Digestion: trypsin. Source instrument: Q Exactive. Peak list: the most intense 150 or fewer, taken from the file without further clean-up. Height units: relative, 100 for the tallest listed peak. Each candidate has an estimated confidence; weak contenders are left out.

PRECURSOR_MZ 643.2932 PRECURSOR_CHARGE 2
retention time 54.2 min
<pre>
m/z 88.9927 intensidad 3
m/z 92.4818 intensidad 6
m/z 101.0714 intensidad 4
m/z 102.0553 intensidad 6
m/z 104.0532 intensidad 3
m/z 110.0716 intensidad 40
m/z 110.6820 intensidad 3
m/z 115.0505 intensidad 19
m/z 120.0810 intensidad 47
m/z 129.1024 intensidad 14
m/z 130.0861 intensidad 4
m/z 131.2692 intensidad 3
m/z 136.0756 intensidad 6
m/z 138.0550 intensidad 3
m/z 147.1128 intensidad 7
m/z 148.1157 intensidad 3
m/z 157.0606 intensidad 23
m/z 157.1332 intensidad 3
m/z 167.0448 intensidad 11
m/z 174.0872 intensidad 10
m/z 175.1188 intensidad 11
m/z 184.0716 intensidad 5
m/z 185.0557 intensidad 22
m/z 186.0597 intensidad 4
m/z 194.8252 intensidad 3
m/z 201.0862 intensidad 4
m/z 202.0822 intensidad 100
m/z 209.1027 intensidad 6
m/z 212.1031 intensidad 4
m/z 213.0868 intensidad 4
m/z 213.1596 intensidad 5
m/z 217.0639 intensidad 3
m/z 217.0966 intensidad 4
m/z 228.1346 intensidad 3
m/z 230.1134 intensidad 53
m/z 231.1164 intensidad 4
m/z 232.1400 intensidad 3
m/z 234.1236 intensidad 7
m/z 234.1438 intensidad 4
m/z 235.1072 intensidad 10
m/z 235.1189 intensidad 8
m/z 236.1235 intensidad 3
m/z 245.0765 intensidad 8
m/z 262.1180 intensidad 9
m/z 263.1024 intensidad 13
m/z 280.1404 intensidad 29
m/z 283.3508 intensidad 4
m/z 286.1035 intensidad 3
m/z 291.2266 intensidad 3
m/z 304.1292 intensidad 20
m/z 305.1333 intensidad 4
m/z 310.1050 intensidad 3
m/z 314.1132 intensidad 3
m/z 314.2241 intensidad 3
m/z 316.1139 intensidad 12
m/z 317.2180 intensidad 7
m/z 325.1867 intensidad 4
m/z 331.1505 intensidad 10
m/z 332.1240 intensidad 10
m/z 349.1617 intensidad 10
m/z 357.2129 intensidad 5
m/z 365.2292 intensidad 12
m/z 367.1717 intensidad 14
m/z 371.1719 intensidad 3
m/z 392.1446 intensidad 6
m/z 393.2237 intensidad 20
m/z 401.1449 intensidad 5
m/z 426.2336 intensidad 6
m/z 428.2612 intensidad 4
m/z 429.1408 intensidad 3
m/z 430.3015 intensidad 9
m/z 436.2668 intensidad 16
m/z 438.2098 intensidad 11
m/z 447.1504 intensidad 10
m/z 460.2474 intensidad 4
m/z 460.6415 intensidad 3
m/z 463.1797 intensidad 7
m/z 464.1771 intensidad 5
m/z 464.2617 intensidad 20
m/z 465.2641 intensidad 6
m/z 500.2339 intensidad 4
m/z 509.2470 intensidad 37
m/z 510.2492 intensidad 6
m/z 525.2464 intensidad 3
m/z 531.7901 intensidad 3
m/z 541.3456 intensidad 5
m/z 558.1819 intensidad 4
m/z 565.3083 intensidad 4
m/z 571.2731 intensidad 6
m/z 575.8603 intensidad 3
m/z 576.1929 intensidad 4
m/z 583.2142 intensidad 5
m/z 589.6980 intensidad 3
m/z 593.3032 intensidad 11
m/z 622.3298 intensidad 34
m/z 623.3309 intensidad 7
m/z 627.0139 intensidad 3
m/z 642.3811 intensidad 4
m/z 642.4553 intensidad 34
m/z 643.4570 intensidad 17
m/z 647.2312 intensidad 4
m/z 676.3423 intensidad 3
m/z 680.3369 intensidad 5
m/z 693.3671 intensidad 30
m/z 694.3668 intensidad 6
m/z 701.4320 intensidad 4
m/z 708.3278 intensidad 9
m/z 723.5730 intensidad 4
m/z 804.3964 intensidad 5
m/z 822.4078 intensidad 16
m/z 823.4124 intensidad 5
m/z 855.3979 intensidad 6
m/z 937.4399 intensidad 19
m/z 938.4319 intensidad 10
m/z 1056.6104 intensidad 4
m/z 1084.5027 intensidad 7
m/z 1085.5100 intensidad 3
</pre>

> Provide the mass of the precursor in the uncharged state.
The expression (m/z − 1.00728) × 2 evaluates to 1284.572 Da.

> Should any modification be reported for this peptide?
Nope.

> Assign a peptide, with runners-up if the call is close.
SNFDEALAAHPN
Estimated probability: 0.99

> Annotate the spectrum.
immonium E: 102.0553
immonium H: 110.0716
y1-H2O: 115.0505
immonium F: 120.0810
a2: 174.0872
b2-H2O: 184.0716
b2-NH3: 185.0557
b2-NH3 13C: 186.0597
internal EA: 201.0862
b2: 202.0822
internal AH: 209.1027
y2-H2O: 212.1031
y2-NH3: 213.0868
y2: 230.1134
y2 13C: 231.1164
internal NF-CO: 234.1236
internal FD-CO: 235.1072
internal HP: 235.1189
internal HP 13C: 236.1235
internal DE: 245.0765
internal NF: 262.1180
internal FD: 263.1024
internal AAH: 280.1404
internal DEA: 316.1139
b3-NH3: 332.1240
y3-H2O: 349.1617
y3: 367.1717
internal FDE: 392.1446
internal LAAH: 393.2237
y4: 438.2098
b4-NH3: 447.1504
internal FDEA: 463.1797
b4: 464.1771
y5: 509.2470
y5 13C: 510.2492
b5-NH3: 576.1929
y6: 622.3298
y6 13C: 623.3309
b6-NH3: 647.2312
y7-NH3: 676.3423
y7: 693.3671
y7 13C: 694.3668
y8-H2O: 804.3964
y8: 822.4078
y8 13C: 823.4124
y9: 937.4399
y10: 1084.5027
y10 13C: 1085.5100

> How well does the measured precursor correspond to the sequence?
The mass error is -1.3 ppm, as the calculated m/z is 643.2940.

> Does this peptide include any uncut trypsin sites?
No missed sites.

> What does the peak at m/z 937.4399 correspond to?
It is y9 at m/z 937.4399: the last 9 residues (DEALAAHPN), charge 1+.

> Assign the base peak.
That peak, m/z 202.0822, is b2: the first 2 residues (SN), charge 1+.